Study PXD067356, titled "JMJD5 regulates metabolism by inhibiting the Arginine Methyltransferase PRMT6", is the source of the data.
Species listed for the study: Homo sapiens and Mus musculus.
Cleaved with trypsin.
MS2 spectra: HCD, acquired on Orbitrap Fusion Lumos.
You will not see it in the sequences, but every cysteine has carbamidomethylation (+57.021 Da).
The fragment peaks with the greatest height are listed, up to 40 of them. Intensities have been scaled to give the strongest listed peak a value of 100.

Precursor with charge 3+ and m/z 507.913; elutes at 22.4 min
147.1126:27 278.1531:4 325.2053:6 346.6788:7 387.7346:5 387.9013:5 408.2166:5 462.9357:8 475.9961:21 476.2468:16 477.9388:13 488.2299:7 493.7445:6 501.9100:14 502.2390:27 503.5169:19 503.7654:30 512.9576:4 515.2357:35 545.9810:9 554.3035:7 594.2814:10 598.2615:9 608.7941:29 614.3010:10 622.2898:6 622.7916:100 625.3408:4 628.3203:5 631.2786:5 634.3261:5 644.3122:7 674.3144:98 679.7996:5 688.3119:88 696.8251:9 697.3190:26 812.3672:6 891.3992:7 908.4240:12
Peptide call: RN[-17.0265]GFGVSERSNGMK
ID confidence: 0.70
Neutral mass: 1520.717 Da
Fragment matches: 147.1126 y1; 278.1531 y2; 346.6788 y6(2+); 908.4240 y8; 515.2357 b5; 614.3010 b6; 493.7445 b9(2+); 594.2814 b11(2+); 622.7916 b12(2+); 688.3119 b13(2+); 891.3992 y8-NH3; 674.3144 y13-H2O(2+); 812.3672 b8-H2O; 679.7996 b13-NH3(2+); 501.9100 parent-H2O(3+); 502.2390 parent-NH3(3+)